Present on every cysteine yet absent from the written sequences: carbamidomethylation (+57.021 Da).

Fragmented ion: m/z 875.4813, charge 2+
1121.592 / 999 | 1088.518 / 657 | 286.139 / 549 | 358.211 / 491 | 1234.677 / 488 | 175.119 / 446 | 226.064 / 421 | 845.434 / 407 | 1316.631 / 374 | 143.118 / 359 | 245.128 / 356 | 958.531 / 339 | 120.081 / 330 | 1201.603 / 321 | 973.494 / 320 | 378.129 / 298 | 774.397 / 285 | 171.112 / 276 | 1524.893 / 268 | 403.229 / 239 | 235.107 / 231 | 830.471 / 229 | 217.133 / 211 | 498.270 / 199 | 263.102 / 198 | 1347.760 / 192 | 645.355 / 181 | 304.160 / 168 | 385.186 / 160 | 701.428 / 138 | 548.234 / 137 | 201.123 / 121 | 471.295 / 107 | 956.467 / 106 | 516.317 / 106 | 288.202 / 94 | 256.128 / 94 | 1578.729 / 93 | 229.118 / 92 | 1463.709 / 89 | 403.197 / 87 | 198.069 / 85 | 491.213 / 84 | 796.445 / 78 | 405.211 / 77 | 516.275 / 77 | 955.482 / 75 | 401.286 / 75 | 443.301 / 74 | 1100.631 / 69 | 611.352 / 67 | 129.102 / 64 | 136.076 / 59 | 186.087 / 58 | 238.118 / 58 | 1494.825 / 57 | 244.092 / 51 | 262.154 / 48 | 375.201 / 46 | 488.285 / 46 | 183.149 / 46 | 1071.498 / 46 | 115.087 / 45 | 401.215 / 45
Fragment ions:
175.119: y1
288.202: y2
401.286: y3
701.428: y6
830.471: y7
958.531: y8
1121.592: y9
1234.677: y10
1347.760: y11
1494.825: y12
796.445: y13++
256.128: b3
403.197: b4
238.118: b3-H2O
385.186: b4-H2O
498.270: b5-H2O
611.352: b6-H2O
375.201: a4
358.211: internal PFL
405.211: internal IYQ
471.295: internal PFLI
120.081: imm. F
136.076: imm. Y
Putative peptide: SAPFLIYQESNVIIR
Assignment confidence: very strong
Modified residues: none
Calculated monoisotopic mass: 1748.9461 Da
Mass error: +1.1 ppm
Bond coverage: 11 of 14
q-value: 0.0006
Measured neutral mass: 1748.948 Da
Residues whose order the peaks leave open: S1-A2, S10-V12

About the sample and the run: Digestion enzyme: trypsin. The data come from Q Exactive HF.